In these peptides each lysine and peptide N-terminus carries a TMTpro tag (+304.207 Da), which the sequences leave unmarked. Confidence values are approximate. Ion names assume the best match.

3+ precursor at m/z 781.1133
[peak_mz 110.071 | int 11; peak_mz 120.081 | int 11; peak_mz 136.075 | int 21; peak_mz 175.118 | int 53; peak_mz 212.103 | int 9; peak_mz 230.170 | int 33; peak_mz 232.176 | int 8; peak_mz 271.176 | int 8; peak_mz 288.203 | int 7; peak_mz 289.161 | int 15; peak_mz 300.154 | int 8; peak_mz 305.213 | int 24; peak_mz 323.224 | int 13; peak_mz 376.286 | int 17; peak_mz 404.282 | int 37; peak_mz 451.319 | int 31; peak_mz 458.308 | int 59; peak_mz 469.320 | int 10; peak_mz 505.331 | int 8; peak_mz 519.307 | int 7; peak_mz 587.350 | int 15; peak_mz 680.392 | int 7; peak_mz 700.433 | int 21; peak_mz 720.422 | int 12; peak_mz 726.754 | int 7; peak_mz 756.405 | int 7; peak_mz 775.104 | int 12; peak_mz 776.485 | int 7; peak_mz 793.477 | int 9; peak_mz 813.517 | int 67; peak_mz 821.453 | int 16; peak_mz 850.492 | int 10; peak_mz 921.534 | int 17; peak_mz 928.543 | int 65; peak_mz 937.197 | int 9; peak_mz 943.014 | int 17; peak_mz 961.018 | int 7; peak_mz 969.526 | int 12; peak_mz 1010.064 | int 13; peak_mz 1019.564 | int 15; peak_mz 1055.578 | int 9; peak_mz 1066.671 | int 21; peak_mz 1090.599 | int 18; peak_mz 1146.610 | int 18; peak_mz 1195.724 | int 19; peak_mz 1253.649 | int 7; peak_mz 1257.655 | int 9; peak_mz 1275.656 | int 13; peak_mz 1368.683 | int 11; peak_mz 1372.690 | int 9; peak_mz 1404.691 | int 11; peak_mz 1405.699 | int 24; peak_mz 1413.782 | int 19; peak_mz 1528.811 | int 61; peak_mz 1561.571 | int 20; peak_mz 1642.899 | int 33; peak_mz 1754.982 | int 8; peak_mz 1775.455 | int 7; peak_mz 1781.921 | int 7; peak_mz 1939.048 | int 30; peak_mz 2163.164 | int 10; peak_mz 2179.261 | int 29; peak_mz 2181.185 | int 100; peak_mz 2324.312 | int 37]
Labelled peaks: 175.118 -> y1 +R, 288.203 -> y2 +I, 458.308 -> y4 +GL, 587.350 -> y5 +E, 700.433 -> y6 +I, 813.517 -> y7 +I, 928.543 -> y8 +D, 1146.610 -> y9 +W(+31.99), 1275.656 -> y10 +E, 1404.691 -> y11 +E, 969.526 -> y13++ +TK, 404.282 -> b1 +V, 505.331 -> b2 +T, 469.320 -> b3++ +K, 1066.671 -> b4 +E, 1195.724 -> b5 +E, 1413.782 -> b6 +W(+31.99), 1528.811 -> b7 +D, 821.453 -> b8++ +I, 1754.982 -> b9 +I, 271.176 -> y2-NH3, 1257.655 -> y10-H2O, 961.018 -> y13-NH3++, 376.286 -> a1, 775.104 -> precursor-H2O+++, 300.154 -> internal IEG, 305.213 -> tag ion
Peptide candidates:
* VTKEEW(+31.99)DIIEGLIR | probable, 90%
Precursor error: -0.2 ppm; Explained intensity: 49%; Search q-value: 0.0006; Protein match: 2,4-dienoyl-CoA reductase [(3E)-enoyl-CoA-producing], mitochondrial (Decr1, Q9CQ62); Location: 317-330; Species: Mus musculus; Order not fixed by the main ion series: G11-L12

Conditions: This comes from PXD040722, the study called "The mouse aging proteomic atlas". Source organism: Mus musculus. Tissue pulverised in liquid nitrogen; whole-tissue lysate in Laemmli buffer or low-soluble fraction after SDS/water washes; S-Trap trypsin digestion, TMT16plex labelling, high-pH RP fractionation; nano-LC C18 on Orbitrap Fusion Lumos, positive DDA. The sample was digested using trypsin. Instrument = Orbitrap Fusion Lumos.